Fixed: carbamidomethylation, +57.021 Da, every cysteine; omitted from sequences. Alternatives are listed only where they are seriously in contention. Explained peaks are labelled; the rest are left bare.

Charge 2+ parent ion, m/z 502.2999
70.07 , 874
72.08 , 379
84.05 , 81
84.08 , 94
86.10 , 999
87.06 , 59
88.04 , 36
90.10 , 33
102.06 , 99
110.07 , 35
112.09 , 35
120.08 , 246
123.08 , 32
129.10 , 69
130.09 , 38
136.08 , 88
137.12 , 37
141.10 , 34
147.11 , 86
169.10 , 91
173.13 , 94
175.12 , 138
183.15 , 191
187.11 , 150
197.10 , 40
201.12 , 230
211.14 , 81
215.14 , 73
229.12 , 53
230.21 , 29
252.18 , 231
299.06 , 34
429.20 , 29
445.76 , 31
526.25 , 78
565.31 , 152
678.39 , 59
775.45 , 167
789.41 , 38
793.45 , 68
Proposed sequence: unknown
Precursor neutral mass: 1002.585 Da

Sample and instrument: Digestion enzyme: trypsin. Spectra were acquired on Q Exactive Plus. Fragments with a clear isotope pattern were recalculated as singly charged ions.